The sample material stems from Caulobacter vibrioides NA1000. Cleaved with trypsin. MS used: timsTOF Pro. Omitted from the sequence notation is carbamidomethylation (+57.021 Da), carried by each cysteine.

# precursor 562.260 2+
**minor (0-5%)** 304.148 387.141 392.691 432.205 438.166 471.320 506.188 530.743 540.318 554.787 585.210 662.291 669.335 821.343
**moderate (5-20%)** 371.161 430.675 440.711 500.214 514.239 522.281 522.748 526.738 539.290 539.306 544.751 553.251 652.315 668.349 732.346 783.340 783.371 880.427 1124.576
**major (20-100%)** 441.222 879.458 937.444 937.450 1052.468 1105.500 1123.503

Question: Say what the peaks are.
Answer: 539.306 [y4+], 668.349 [y5+ +E], 783.371 [y6+ +D], 880.427 [y7+ +P], 440.711 [y7++], 937.450 [y8+ +G], 1052.468 [y9+ +D], 526.738 [y9++], 585.210 [b6+], 821.343 [b8+ +VH], 522.281 [y4-NH3+], 432.205 [y7-NH3++], 438.166 [b5-H2O+], 553.251 [precursor-H2O++], 1123.503 [precursor+]

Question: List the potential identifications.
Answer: ADGPDEVHQR 99%

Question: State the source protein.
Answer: Acyl-CoA dehydrogenase (CCNA_00726, A0A0H3C5E8), residues 395 to 404.

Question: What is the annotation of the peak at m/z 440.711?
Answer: m/z 440.711 is due to y7++, that is, the last 7 residues (PDEVHQR), charge 2+.